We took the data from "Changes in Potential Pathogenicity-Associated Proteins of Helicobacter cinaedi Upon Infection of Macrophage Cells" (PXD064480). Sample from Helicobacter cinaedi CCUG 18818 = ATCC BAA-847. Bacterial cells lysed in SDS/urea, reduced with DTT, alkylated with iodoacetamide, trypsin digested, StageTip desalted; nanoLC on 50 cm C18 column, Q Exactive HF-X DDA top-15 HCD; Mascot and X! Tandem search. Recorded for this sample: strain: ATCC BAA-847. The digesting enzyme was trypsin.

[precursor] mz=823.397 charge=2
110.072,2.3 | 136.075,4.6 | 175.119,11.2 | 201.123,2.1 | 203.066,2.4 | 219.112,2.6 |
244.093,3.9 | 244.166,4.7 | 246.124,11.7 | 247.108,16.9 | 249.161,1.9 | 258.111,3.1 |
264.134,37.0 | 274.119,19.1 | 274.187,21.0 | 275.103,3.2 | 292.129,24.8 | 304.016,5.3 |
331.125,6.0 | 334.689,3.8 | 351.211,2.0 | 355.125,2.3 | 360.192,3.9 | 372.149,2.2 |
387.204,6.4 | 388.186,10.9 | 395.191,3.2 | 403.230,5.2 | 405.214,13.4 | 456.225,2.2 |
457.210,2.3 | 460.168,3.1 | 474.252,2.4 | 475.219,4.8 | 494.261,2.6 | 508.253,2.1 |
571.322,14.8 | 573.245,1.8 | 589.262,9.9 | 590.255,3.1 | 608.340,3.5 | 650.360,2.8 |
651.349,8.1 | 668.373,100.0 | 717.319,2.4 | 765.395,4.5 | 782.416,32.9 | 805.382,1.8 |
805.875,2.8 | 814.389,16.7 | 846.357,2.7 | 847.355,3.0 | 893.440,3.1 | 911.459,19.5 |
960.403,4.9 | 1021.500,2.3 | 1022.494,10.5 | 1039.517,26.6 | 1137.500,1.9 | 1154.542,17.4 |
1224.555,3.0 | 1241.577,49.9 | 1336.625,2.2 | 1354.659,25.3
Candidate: QYISDQENPPAEVR (0.99)
Formula: C70H108N20O26 | Share of listed intensity explained: 87% | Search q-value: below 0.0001 | Observed mass: 1644.779 Da | Residues the ladder does not order: Q1-Y2, P10-A11
Annotated peaks: 136.075 (imm(Y)), 175.119 (y1+), 201.123 (internal IS), 203.066 (internal SD), 244.093 (internal DQ), 258.111 (internal QE), 264.134 (a2+), 274.119 (b2-H2O+), 274.187 (y2+), 275.103 (b2-NH3+), 292.129 (b2+), 331.125 (internal SDQ), 372.149 (internal QEN), 387.204 (b3-H2O+), 388.186 (b3-NH3+), 395.191 (internal PPAE), 403.230 (y3+), 405.214 (b3+), 460.168 (internal SDQE), 475.219 (b4-NH3+), 494.261 (internal PPAEV), 571.322 (y5+), 589.262 (b5-H2O+), 650.360 (y6-H2O+), 651.349 (y6-NH3+), 668.373 (y6+), 717.319 (b6-H2O+), 765.395 (y7-NH3+), 782.416 (y7+), 814.389 (precursor-H2O++), 846.357 (b7-H2O+), 847.355 (b7-NH3+), 893.440 (y8-H2O+), 911.459 (y8+), 960.403 (b8-H2O+), 1021.500 (y9-H2O+), 1022.494 (y9-NH3+), 1039.517 (y9+), 1154.542 (y10+), 1224.555 (y11-NH3+), 1241.577 (y11+), 1354.659 (y12+)